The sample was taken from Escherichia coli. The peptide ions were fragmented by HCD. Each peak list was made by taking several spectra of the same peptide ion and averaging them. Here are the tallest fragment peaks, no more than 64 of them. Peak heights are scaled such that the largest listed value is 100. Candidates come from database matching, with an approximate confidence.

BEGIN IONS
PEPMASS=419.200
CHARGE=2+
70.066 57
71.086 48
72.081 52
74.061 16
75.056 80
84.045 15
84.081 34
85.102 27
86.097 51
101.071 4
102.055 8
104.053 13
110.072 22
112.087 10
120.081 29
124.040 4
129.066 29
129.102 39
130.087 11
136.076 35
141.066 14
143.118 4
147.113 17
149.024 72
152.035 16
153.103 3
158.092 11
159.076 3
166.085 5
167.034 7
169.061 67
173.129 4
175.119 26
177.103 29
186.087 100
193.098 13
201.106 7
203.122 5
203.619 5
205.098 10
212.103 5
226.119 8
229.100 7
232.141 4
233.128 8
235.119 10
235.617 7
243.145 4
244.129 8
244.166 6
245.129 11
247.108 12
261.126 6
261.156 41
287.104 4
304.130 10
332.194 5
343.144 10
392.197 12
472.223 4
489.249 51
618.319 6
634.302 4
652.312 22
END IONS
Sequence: GQYPMNK (confidence 99%)
Mods: none
Share of listed intensity explained: 45%
Cleavages seen: 5 of 6
Fragment matches:
70.066	P immonium
84.045	Q-NH3 immonium
84.081	K-NH3 immonium
101.071	Q immonium
104.053	M immonium
129.102	y1-H2O
130.087	y1-NH3
136.076	Y immonium
147.113	y1
158.092	a2
169.061	b2-NH3
186.087	b2
243.145	y2-H2O
244.129	y2-NH3
245.129	y4 2+
261.156	y2
343.144	internal-PMN
392.197	y3
472.223	y4-NH3
489.249	y4
652.312	y5